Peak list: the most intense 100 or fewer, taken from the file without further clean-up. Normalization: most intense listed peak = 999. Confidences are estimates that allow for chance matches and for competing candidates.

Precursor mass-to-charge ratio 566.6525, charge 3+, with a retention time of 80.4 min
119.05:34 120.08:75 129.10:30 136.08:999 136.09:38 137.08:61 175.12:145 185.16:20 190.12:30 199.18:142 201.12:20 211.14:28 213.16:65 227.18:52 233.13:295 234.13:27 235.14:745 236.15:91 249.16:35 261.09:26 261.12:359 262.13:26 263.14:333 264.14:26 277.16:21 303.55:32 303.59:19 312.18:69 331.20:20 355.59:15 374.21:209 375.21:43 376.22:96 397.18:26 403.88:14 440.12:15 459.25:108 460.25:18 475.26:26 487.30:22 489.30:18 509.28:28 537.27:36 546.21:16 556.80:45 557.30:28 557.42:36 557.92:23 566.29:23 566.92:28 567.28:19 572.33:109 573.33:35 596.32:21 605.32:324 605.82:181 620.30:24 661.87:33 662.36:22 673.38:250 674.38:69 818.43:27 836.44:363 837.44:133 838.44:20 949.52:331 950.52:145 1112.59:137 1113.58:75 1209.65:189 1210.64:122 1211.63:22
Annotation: 175.12 y1; 312.18 y2; 459.25 y3; 572.33 y4; 673.38 y5; 836.44 y6; 949.52 y7; 475.26 y7^2; 1112.59 y8; 556.80 y8^2; 1209.65 y9; 605.32 y9^2; 661.87 y10^2; 263.14 b2; 376.22 b3; 489.30 b4; 818.43 y6-H2O; 596.32 y9-H2O^2; 235.14 a2; 185.16 int. VL-CO; 199.18 int. LL-CO; 211.14 int. LP; 213.16 int. VL; 227.18 int. LL; 233.13 int. PY-CO; 249.16 int. YL-CO; 261.12 int. PY; 277.16 int. YL; 374.21 int. LPY; 537.27 int. PYLY; 120.08 imm. F; 136.08 imm. Y; 137.08 imm. Y 13C; 234.13 int. PY-CO 13C; 236.15 a2 13C; 262.13 int. PY 13C; 264.14 b2 13C; 375.21 int. LPY 13C; 460.25 y3 13C; 557.30 y8^2 13C; 573.33 y4 13C; 605.82 y9^2 13C; 662.36 y10^2 13C; 674.38 y5 13C; 837.44 y6 13C; 838.44 y6 13C2; 950.52 y7 13C; 1113.58 y8 13C
First choice: YVLLPYLYTLFHR, high, 99%
Modifications: none
Formula: C86H124N18O18
Precursor mass error: +0.9 ppm
Explained intensity: 91%
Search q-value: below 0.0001
Neutral mass: 1696.936 Da
Stretches of unproven order: Y1-V2

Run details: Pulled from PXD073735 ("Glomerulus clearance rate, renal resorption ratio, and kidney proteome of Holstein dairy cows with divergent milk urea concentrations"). The sample was sourced from Bos taurus. Recorded for this sample: strain: German Holstein; material: kidney cortex and medulla; medium: total mixed ration, 15% crude protein. The digesting enzyme was trypsin. Source instrument: Q Exactive HF.